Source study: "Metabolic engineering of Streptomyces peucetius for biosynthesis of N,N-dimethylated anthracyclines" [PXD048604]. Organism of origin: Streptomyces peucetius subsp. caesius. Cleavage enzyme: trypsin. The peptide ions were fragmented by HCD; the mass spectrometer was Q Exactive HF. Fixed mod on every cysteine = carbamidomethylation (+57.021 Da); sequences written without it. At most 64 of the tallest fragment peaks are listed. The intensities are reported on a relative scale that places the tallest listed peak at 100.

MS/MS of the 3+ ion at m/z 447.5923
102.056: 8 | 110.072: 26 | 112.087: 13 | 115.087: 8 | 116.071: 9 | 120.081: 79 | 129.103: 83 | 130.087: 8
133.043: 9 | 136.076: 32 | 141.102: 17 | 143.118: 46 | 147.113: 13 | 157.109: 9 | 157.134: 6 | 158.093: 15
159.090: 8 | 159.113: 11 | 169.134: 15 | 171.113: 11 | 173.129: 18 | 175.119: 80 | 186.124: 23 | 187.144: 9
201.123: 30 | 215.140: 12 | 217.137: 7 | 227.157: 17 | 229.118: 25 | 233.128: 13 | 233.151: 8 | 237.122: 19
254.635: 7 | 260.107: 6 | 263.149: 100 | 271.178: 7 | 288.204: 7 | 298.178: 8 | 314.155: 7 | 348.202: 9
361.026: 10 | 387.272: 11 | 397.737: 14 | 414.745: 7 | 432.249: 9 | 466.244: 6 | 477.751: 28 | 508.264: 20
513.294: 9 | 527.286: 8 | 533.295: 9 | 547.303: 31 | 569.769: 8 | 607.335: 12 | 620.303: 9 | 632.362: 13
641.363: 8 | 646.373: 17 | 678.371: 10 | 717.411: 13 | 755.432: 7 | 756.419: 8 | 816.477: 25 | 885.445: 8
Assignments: 175.119 y1 +R, 288.204 y2 +L, 387.272 y3 +V, 547.303 y4 +C, 646.373 y5 +V, 717.411 y6 +A, 816.477 y7 +V, 157.109 b2²⁺ +RR, 263.149 b4²⁺ +PD, 348.202 b6²⁺ +VA, 397.737 b7²⁺ +V, 477.751 b8²⁺ +C, 527.286 b9²⁺ +V, 158.093 y1-NH3, 271.178 y2-NH3, 508.264 b4-NH3, 254.635 b4-NH3²⁺, 607.335 b5-NH3, 678.371 b6-NH3, 112.087 Imm-R-NH3, 133.043 Imm-C(cam)
Assignment: RRPDVAVCVLR
Assignment confidence: firm
Not ruled out: n/a
Formula: C56H101N21O15S
Calculated mass: 1339.7507 Da
Explained intensity: 39%
Backbone bonds with an ion: 8 of 10
Protein match: NAD-dependent epimerase/dehydratase family protein (OGH68_20755, A0ABY6ICS0)
Protein positions: 162-172